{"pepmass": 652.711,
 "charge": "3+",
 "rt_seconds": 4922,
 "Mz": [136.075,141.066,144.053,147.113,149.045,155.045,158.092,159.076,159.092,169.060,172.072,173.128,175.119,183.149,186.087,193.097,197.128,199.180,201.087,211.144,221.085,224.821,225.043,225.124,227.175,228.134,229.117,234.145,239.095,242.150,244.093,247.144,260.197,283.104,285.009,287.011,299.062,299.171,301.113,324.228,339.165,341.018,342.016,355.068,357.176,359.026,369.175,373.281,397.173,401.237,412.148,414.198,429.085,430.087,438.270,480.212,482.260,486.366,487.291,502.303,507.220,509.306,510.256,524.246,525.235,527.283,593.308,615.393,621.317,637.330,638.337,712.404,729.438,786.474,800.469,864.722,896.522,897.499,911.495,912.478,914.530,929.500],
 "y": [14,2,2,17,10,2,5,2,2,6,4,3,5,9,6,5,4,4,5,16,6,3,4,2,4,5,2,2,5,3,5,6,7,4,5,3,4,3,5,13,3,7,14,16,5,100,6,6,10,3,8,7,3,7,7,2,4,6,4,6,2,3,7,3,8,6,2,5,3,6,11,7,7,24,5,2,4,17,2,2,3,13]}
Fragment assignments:
- 786.474: y7
- 147.113: y1
- 897.499: y8-NH3
- 136.075: imm. Y
- 929.500: b8
- 324.228: int. PLL
- 414.198: int. GNEL
- 438.270: int. PLLN
- 260.197: y2
- 729.438: b6
- 712.404: b6-NH3
- 373.281: y3
- 502.303: b4
- 486.366: y4
- 615.393: b5
- 301.113: int. GNE
- 357.176: int. NEL
- 800.469: b7
- 283.104: int. GNE-H2O
- 896.522: y8-H2O
- 487.291: int. YPLL
- 509.306: int. PLLNA
- 914.530: y8
- 339.165: int. NEL-H2O
- 299.171: int. LNA
- 911.495: b8-H2O
- 912.478: b8-NH3
Match: KYPLLNAEIQGNELLIK (almost certain)
Modified residues: none | Intensity explained: 34% | Bond coverage: 11 of 16 | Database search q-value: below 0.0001 | Measured neutral mass: 1955.111 Da | Order not shown by the fragments: K1-L4, G11-E13

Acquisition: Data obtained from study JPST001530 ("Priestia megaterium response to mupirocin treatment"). Derived from Priestia megaterium NBRC 15308 = ATCC 14581. Recorded for this sample: strain: NBRC 15308 (ATCC 14581). Proteins were subjected to digestion with trypsin. Instrument used: Q Exactive.